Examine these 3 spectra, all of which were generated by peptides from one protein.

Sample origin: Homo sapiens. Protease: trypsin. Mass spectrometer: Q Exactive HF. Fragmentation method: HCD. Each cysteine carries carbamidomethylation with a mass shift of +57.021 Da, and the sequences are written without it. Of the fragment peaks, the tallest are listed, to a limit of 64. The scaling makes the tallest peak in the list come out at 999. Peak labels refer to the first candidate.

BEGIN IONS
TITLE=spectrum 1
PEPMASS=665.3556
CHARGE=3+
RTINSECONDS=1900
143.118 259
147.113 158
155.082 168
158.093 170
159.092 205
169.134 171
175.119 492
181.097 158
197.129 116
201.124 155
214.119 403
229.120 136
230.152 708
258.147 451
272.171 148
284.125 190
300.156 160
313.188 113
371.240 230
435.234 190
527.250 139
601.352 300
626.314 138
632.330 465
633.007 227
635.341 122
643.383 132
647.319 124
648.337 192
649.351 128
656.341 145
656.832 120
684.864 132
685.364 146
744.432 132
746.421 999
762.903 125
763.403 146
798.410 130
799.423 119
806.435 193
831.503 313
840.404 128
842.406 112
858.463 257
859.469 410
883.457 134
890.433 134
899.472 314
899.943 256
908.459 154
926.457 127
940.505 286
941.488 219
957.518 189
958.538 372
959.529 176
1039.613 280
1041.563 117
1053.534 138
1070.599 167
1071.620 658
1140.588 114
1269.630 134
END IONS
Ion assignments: 746.42 is y6; 175.12 is y1; 632.33 is y5-17; 258.15 is int. SIG; 899.47 is y17^2+; 940.51 is y8; 806.44 is y15^2+; 284.13 is int. PGQ[Deamidated]; 435.23 is y3; 169.13 is a2; 158.09 is y1-17; 763.40 is y14^2+ iso1; 685.36 is y12^2+ iso1; 527.25 is b6; 626.31 is b7; 684.86 is y12^2+; 762.90 is y14^2+; 635.34 is y11^2+; 197.13 is b2
Assignment: VPGQ[Deamidated]SGVVESIGHPTLPYR (confidence 95%)

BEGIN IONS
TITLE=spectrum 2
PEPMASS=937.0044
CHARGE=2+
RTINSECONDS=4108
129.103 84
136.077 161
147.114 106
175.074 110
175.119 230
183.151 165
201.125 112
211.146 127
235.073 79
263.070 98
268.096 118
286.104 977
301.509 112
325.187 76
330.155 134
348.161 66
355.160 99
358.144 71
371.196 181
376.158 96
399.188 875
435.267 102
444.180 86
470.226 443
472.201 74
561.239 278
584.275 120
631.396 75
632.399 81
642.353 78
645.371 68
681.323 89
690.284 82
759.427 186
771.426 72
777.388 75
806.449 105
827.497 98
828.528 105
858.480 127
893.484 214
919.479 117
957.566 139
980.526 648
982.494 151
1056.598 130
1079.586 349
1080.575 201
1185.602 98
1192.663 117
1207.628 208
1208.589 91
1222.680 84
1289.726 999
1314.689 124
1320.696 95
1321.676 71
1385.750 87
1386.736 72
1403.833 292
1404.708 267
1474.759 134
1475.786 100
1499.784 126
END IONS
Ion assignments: 1289.73 is y12; 286.10 is b2; 399.19 is b3; 980.53 is y9; 470.23 is b4; 1079.59 is y10; 175.12 is y1; 893.48 is b8; 371.20 is a3; 183.15 is int. PI-28; 858.48 is y16^2+; 211.15 is int. PI; 584.28 is b5; 268.10 is b2-18; 1192.66 is y11; 201.13 is int. SL; 175.07 is int. SS; 806.45 is y7; 435.27 is y3; 681.32 is b6; 1385.75 is y13-18; 325.19 is int. NPI; 777.39 is b7-17; 1386.74 is y13-17; 645.37 is y12^2+
Assignment: [Formyl]-EQLANPIVSSGNSLFLR (confidence 90%)

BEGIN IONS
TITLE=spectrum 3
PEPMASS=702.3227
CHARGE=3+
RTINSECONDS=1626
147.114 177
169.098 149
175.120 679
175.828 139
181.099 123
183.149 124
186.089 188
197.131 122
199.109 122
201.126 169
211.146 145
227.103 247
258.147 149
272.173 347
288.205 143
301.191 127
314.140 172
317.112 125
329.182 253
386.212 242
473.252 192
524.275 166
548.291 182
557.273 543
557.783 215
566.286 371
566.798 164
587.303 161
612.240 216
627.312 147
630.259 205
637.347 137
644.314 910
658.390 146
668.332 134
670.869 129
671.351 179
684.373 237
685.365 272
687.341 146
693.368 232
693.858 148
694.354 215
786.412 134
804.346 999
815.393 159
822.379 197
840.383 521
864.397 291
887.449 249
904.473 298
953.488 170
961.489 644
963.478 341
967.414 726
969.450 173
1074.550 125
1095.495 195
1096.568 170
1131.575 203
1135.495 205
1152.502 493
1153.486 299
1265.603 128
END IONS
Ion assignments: 804.35 is y7; 644.31 is y6; 967.41 is y8; 175.12 is y1; 840.38 is b9; 1152.50 is y10; 272.17 is y2; 386.21 is y3; 612.24 is b7-18; 822.38 is b9-18; 473.25 is y4; 524.28 is int. PESPI; 587.30 is y5; 1265.60 is y11; 317.11 is b4
Assignment: N[Deamidated]GGSPESPIIGQYCGNSNPR (confidence 95%)

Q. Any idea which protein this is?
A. Cubilin (CUBN, O60494).